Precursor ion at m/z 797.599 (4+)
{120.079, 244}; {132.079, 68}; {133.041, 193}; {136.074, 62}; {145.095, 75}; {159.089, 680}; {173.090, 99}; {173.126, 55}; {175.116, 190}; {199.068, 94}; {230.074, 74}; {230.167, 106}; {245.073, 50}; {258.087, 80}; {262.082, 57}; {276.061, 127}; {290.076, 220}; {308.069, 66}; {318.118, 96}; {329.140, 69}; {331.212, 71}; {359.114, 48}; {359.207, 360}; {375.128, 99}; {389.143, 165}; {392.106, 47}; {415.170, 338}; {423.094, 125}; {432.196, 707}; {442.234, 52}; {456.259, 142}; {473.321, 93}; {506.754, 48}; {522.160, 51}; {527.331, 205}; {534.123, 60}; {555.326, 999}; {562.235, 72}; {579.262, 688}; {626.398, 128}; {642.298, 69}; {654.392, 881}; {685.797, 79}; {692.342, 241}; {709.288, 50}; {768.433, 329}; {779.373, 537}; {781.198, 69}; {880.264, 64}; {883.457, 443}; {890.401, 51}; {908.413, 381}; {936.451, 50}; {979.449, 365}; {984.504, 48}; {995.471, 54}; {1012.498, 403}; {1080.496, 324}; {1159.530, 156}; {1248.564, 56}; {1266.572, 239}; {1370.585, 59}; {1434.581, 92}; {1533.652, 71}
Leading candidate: (tmt)-EPVVNDEM(ox)C(cam)DVC(cam)EVWTAESLFPC(cam)R
Reliability: firm, 99%
Lower-ranked matches: none found
Modified residues: a TMT 6/10/11-plex tag on the N-terminus, oxidation on M8, carbamidomethylation on C9, carbamidomethylation on C12 and carbamidomethylation on C23
Elemental formula: C132[13C]4H208N33[15N]O46S4
Matched intensity: 93%
Cleavages seen: 19 of 23
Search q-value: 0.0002
Protein match: PHD finger protein 24 (Phf24, Q80TL4)
Order taken from the database: C9-D10, C12-V14, P22-C23
Assignments:
120.08,imm. F
133.04,imm. C(cam)
145.10,internal TA-CO
159.09,imm. W
173.09,internal TA
175.12,y1+
230.07,internal ND
230.17,whole tag
245.07,internal DE
258.09,internal PC(cam)
262.08,internal C(cam)E-CO
276.06,internal C(cam)D
290.08,internal C(cam)E
308.07,internal M(ox)C(cam)
318.12,y2-NH3+
329.14,internal VND
331.21,a1+
359.11,internal NDE
359.21,b1+
375.13,internal C(cam)DV
389.14,internal VC(cam)E
392.11,internal DEM(ox)
415.17,y3-NH3+
423.09,internal M(ox)C(cam)D
432.20,y3+
456.26,b2+
522.16,internal M(ox)C(cam)DV
527.33,a3+
555.33,b3+
562.24,y4-NH3+
579.26,y4+
626.40,a4+
654.39,b4+
692.34,y5+
768.43,b5+
779.37,y6+
883.46,b6+
890.40,y7-H2O+
908.41,y7+
979.45,y8+
984.50,a7+
995.47,b7-NH3+
1012.50,b7+
1080.50,y9+
1159.53,b8+
1248.56,y10-H2O+
1266.57,y10+
1370.59,b10-CH4SO+
1434.58,b10+
1533.65,b11+

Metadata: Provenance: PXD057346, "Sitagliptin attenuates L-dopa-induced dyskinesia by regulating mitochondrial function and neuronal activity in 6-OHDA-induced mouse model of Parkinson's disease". Organism: Mus musculus. The study tests whether sitagliptin, an antidiabetic drug, reduces L-dopa-induced dyskinesia in a mouse model of Parkinson's disease made by unilateral 6-OHDA lesion. Lesioned mice received L-dopa with vehicle or with sitagliptin for 11 days, and striatal proteomes were compared by TMT 11-plex labelling with high-pH fractionation. Digested with trypsin. The mass spectrometer used was Orbitrap Exploris 240, with HCD as the fragmentation method.